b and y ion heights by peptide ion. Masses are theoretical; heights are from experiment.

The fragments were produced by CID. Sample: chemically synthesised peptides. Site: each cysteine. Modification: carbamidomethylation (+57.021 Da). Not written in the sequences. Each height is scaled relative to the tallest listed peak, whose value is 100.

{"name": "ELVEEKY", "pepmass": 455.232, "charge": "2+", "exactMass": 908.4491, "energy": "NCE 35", "productMz": [182.081, 243.134, 310.176, 334.169, 342.202, 364.695, 439.219, 471.245, 568.261, 600.288, 667.330, 728.383], "abundance": [23, 10, 76, 32, 5, 2, 77, 2, 100, 2, 31, 11], "ion": ["y1", "b2", "y2", "y5²⁺", "b3", "b6²⁺", "y3", "b4", "y4", "b5", "y5", "b6"]}

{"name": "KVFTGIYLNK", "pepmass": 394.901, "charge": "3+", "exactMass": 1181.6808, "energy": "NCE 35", "productMz": [147.113, 187.624, 228.171, 261.156, 267.158, 269.155, 323.700, 325.697, 354.208, 374.240, 375.239, 404.732, 405.231, 461.773, 476.287, 478.266, 518.795, 527.800, 533.308, 537.303, 646.392, 650.387, 809.456], "abundance": [7, 3, 1, 7, 4, 66, 30, 10, 4, 36, 11, 2, 23, 9, 3, 3, 6, 7, 70, 100, 44, 3, 2], "ion": ["y1", "y3²⁺", "b2", "y2", "b5²⁺", "y4²⁺", "b6²⁺", "y5²⁺", "y6²⁺", "y3", "b3", "y7²⁺", "b7²⁺", "b8²⁺", "b4", "y8²⁺", "b9²⁺", "y9²⁺", "b5", "y4", "b6", "y5", "b7"]}

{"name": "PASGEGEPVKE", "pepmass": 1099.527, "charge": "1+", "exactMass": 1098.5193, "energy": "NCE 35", "productMz": [375.224, 442.193, 472.277, 628.257, 658.341, 725.310, 787.383, 824.378, 844.405, 931.437, 952.473, 1002.474], "abundance": [2, 23, 51, 100, 41, 16, 6, 77, 18, 55, 93, 10], "ion": ["y3", "b5", "y4", "b7", "y6", "b8", "y7", "b9", "y8", "y9", "b10", "y10"]}

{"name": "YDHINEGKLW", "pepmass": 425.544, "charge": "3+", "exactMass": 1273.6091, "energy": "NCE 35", "productMz": [205.097, 252.152, 265.124, 279.098, 316.674, 318.181, 322.145, 373.695, 386.667, 415.177, 416.156, 430.237, 446.276, 479.225, 498.767, 503.298, 529.241, 535.767, 556.280, 632.340, 643.283, 746.383, 772.326, 829.348, 859.467, 957.442], "abundance": [100, 3, 2, 7, 2, 17, 33, 22, 29, 2, 48, 1, 9, 9, 17, 99, 28, 70, 90, 33, 15, 6, 2, 2, 1, 2], "ion": ["y1", "y4²⁺", "b4²⁺", "b2", "y5²⁺", "y2", "b5²⁺", "y6²⁺", "b6²⁺", "b7²⁺", "b3", "y7²⁺", "y3", "b8²⁺", "y8²⁺", "y4", "b4", "b9²⁺", "y9²⁺", "y5", "b5", "y6", "b6", "b7", "y7", "b8"]}